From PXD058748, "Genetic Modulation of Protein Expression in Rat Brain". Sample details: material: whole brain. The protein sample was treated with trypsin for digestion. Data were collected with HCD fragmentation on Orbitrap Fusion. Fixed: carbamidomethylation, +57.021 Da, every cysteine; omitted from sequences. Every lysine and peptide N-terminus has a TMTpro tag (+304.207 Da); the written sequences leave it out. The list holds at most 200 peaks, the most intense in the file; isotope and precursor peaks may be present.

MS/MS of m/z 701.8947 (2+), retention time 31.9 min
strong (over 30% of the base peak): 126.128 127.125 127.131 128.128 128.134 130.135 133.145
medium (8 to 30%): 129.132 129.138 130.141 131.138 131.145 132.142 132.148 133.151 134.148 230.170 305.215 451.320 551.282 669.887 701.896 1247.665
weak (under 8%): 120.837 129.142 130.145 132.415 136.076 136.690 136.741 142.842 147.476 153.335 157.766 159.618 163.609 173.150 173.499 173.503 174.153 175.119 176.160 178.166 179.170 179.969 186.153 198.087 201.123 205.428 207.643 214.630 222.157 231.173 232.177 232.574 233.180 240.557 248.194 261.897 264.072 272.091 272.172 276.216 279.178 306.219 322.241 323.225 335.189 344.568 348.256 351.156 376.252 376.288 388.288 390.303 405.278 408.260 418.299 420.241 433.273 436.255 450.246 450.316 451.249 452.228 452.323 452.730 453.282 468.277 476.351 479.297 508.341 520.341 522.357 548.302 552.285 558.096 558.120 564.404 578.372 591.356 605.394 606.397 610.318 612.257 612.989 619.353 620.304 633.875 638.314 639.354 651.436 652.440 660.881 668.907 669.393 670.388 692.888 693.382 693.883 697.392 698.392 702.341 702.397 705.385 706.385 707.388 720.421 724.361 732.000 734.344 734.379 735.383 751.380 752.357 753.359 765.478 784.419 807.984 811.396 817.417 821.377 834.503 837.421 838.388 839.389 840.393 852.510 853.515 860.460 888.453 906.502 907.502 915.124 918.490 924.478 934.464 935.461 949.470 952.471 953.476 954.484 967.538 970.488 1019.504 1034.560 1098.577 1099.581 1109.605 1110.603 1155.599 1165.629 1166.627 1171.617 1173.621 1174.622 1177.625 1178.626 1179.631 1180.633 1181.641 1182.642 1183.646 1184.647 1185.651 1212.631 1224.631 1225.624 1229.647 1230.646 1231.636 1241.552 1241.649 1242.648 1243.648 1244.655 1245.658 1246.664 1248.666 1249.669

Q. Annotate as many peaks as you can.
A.
451.32 y1 +K
564.40 y2 +L
651.44 y3 +S
765.48 y4 +N
852.51 y5 +S
967.54 y6 +D
436.26 b1 +M
551.28 b2 +D
638.31 b3 +S
752.36 b4 +N
839.39 b5 +S
952.47 b6 +L
834.50 y5-H2O
620.30 b3-H2O
734.34 b4-H2O
821.38 b5-H2O
934.46 b6-H2O
408.26 a1
610.32 a3
724.36 a4
811.40 a5
924.48 a6
692.89 precursor-H2O^2+
693.38 precursor-NH3^2+
701.90 precursor^2+
305.22 tag ion
126.13 reporter
127.13 reporter
127.13 reporter
128.13 reporter
128.13 reporter
129.13 reporter
129.14 reporter
129.14 reporter
130.14 reporter
130.14 reporter
130.15 reporter
131.14 reporter
131.15 reporter
132.14 reporter
132.15 reporter
133.15 reporter
133.15 reporter
134.15 reporter
306.22 tag ion M+1
452.32 y1 M+1
552.29 b2 M+1
652.44 y3 M+1
693.88 precursor-NH3^2+ M+1
702.40 precursor^2+ M+1
753.36 b4 M+1
840.39 b5 M+1
853.52 y5 M+1
935.46 b6-H2O M+1
953.48 b6 M+1

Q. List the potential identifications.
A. MDSNSLK (secure)